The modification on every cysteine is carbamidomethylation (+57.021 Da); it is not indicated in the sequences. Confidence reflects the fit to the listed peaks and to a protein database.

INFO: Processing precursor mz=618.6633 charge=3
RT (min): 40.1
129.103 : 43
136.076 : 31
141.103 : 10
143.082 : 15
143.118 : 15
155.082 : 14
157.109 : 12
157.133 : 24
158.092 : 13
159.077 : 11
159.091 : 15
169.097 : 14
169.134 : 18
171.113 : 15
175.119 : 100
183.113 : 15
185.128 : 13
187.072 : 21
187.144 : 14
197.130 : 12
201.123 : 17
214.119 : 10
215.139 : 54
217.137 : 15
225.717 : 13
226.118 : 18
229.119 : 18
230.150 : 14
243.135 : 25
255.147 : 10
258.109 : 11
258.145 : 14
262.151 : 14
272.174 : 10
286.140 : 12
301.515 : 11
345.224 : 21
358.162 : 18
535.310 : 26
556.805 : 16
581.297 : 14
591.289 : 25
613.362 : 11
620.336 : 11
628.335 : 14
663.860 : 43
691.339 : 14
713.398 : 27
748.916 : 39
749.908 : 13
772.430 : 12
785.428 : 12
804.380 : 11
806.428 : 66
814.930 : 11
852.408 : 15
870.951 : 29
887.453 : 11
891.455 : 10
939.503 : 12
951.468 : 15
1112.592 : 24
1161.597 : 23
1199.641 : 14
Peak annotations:
| m/z | ion |
|---|---|
| 175.119 | y1 +R |
| 345.224 | y3 +AV |
| 535.310 | y10^2 |
| 628.335 | y12^2 +AD |
| 663.860 | y13^2 +A |
| 713.398 | y14^2 +V |
| 748.916 | y15^2 +A |
| 806.428 | y16^2 +D |
| 870.951 | y17^2 +E |
| 243.135 | b2 +IE |
| 358.162 | b3 +D |
| 157.109 | y1-H2O |
| 158.092 | y1-NH3 |
| 939.503 | y9-NH3 |
| 581.297 | b6-H2O |
| 215.139 | a2 |
| 143.082 | int(AA) |
| 143.118 | int(AV-CO) |
| 157.133 | int(LA-CO) |
| 159.077 | int(DA-CO) |
| 171.113 | int(AV) |
| 185.128 | int(LA) |
| 187.072 | int(DA) |
| 201.123 | int(DL-CO) |
| 229.119 | int(DL) |
| 258.109 | int(AAD) |
| 286.140 | int(DAV) |
Interpretation: IEDAVAADLAGRTPEAVR (prob. 99%)
Modified residues: none; Chemical formula: C78H132N24O28; Calculated monoisotopic mass: 1852.9643 Da; Precursor error: +2.0 ppm; Backbone bonds with an ion: 9 of 17; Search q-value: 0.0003; Neutral mass: 1852.968 Da; Stretches of unproven order: A7-D8, L9-E15, A16-V17

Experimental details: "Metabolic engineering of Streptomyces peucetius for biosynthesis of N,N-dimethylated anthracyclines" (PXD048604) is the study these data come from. This sample is of Streptomyces peucetius subsp. caesius origin. The enzyme used for digestion was trypsin. MS/MS on Q Exactive HF, fragmentation by HCD.